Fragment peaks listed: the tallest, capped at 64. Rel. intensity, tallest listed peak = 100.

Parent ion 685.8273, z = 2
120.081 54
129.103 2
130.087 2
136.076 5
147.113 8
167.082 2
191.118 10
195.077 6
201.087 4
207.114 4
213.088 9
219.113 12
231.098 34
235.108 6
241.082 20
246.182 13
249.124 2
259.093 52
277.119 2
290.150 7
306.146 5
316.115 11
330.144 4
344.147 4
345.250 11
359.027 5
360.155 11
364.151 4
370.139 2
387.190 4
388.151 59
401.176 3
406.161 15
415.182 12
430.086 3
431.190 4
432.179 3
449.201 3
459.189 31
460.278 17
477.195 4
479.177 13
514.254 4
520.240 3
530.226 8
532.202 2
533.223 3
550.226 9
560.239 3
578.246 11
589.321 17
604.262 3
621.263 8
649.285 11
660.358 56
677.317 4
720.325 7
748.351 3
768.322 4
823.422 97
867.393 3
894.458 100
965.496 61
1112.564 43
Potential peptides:
- EEFAAYAEDVVK (99%)
Calculated monoisotopic mass: 1369.6402 Da
Precursor mass error: -0.1 ppm
Backbone bonds with an ion: 10 of 11
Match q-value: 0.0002
Marked peaks:
147.11	y1+
246.18	y2+
345.25	y3+
460.28	y4+
589.32	y5+
660.36	y6+
823.42	y7+
894.46	y8+
965.50	y9+
1112.56	y10+
259.09	b2+
406.16	b3+
477.20	b4+
129.10	y1-H2O+
130.09	y1-NH3+
241.08	b2-H2O+
388.15	b3-H2O+
459.19	b4-H2O+
530.23	b5-H2O+
231.10	a2+
449.20	a4+
677.32	precursor-NH3++
191.12	int(FA-CO)
201.09	int(AE)
207.11	int(AY-CO)
219.11	int(FA)
235.11	int(AY)
249.12	int(EF-CO)
277.12	int(EF)
290.15	int(FAA)
306.15	int(AAY)
316.12	int(AED)
344.15	int(EDV)
364.15	int(YAE)
415.18	int(AEDV)
479.18	int(YAED)
120.08	F immonium
136.08	Y immonium

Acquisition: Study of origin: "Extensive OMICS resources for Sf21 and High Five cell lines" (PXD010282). Species in the dataset: Spodoptera frugiperda and Trichoplusia ni. Sample details: strain: High Five; material: cells; extract: tryptic peptides, high pH reversed-phase prefractionated; method: MaxQuant Andromeda peak list, HCD FTMS. Digestion of the proteins employed trypsin. Fragment m/z values are singly charged equivalents where a charge could be assigned, and as recorded otherwise.